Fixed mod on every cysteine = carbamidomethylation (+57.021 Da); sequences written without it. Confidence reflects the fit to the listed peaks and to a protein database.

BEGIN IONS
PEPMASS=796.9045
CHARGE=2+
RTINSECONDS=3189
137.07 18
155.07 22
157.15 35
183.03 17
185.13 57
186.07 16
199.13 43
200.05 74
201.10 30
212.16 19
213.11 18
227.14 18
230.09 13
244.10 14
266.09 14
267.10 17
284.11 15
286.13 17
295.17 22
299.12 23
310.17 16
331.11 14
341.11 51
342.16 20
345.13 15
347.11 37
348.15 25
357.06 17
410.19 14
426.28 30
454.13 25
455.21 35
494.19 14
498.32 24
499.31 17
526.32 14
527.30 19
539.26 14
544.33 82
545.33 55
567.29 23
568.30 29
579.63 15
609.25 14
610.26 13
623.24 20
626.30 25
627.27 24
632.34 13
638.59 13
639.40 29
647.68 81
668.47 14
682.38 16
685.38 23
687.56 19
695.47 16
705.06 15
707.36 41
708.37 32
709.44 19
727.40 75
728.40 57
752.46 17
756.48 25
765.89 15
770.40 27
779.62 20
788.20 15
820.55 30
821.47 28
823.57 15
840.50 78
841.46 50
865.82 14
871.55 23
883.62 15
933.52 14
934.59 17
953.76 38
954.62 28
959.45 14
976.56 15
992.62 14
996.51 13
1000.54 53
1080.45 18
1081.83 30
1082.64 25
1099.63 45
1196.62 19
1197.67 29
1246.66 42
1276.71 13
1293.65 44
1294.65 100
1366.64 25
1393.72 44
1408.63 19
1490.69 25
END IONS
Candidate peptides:
#1 AQFFVEDASTASALK(+8.01): 0.99
Modified residues: a heavy SILAC label on K15 | Elemental formula: C65[13C]6H109N15[15N]2O24 | Theoretical neutral mass: 1591.7973 Da | Explained intensity: 18% | Bonds covered: 9 of 14 | Organism: Homo sapiens | Neutral mass: 1591.794 Da
What each peak is:
mz,ion
200.05,b2
1000.54,y10
1099.63,y11
1393.72,y13
1246.66,y12
347.11,b3
426.28,y4
756.48,y8
685.38,y7
871.55,y9
155.07,y1
137.07,y1-H2O
183.03,b2-NH3
788.20,p-H2O++
494.19,b4

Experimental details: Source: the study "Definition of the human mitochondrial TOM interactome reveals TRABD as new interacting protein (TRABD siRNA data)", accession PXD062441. Species of origin: Homo sapiens. Sample details: strain: HEK293 Flp-In T-REx; material: whole cell lysate; medium: SILAC DMEM high glucose with 10% dialyzed FBS; time: 72 h after siRNA transfection; silac mix: TRABD siRNA versus non-targeting siRNA. The proteins underwent trypsin digestion. Precursors were fragmented using HCD; instrument: Orbitrap Ascend. Fragment m/z values are accurate only to about 0.5.